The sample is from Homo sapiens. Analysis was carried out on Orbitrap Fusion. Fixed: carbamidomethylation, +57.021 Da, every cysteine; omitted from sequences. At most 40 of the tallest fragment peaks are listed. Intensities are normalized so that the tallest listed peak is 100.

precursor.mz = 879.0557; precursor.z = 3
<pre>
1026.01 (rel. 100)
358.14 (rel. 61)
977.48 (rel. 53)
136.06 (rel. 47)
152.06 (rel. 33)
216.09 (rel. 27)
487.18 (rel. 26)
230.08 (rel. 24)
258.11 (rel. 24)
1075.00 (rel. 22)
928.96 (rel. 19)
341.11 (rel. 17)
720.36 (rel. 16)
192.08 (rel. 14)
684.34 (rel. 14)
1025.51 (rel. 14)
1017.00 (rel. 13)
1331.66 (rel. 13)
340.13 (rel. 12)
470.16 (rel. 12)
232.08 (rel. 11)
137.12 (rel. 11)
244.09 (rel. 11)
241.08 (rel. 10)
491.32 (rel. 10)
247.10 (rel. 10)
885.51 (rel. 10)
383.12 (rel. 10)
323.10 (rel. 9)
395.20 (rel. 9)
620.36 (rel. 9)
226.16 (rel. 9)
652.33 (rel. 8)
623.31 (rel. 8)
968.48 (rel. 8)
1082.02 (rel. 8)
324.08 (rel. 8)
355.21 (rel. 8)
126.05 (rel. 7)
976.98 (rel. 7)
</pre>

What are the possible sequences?
NDQEPPPEALDFS(ph)DDEK(+8)EK(+8)EAK(+8) (confidence 0.99)

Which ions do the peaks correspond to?
y2 226.16
y3 355.21
y4 491.32
y5 620.36
y7 885.51
y18++ 1075.00
b2 230.08
b3 358.14
b4 487.18
y1-H2O 137.12
y11-H3PO4 1331.66
y16-H3PO4++ 928.96
y17-H3PO4++ 977.48
y18-H3PO4++ 1026.01
b3-H2O 340.13
b3-NH3 341.11
b4-NH3 470.16
int(DQ) 244.09
int(QE) 258.11
int(EK(+8)E) 395.20
int(PPEALD) 623.31

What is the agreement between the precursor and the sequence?
Against the calculated m/z of 879.0552, the error is +0.6 ppm.

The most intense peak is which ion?
The peak at m/z 1026.01 is assigned to y18-H3PO4++, which represents the last 18 residues (PPPEALDFSDDEKEKEAK), charge 2+ after loss of phosphoric acid.

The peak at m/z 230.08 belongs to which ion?
The ion observed at m/z 230.08 is b2. It represents the first 2 residues (ND), charge 1+.

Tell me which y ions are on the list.
y2, y3, y4, y5, y7 and y18.